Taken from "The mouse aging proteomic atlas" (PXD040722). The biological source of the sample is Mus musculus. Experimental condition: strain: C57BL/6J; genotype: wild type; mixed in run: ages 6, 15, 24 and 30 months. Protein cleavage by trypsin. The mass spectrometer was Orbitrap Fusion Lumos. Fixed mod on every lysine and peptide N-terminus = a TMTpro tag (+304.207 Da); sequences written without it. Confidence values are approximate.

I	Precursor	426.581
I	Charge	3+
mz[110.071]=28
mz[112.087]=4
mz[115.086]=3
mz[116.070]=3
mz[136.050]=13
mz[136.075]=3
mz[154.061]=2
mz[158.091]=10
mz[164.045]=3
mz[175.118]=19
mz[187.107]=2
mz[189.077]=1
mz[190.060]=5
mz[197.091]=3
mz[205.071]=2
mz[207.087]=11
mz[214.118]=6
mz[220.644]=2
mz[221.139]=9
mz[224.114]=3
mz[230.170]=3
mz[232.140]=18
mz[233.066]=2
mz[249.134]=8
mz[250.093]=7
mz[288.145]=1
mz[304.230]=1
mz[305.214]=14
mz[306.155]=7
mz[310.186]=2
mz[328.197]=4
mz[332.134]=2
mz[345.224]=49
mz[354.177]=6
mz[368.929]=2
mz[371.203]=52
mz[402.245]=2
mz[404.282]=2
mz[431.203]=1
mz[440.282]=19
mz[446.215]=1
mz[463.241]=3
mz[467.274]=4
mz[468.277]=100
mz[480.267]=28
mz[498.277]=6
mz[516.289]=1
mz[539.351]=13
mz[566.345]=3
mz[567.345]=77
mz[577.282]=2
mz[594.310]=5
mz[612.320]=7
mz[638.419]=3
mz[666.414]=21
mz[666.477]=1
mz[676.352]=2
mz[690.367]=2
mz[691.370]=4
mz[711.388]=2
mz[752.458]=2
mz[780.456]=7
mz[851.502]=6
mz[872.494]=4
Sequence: YVVNH(+15.99)LGR
Confidence in the match: 90%
Chemical formula: C51[13C]7H93N15[15N]2O15 | Calculated mass: 1276.7213 Da | Intensity explained: 69% | Backbone bonds with an ion: 7 of 7 | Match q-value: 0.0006 | Species: Mus musculus | Precursor neutral mass: 1276.721 Da
Matched peaks: 110.071 immonium H, 112.087 immonium R-NH3, 136.075 immonium Y, 158.091 y1-NH3, 175.118 y1, 214.118 int(VN), 232.140 y2, 305.214 whole tag, 328.197 y3-NH3, 345.224 y3, 440.282 a1, 468.277 b1, 480.267 y4-H2O, 498.277 y4, 539.351 a2, 567.345 b2, 612.320 y5, 638.419 a3, 666.414 b3, 711.388 y6, 752.458 a4, 780.456 b4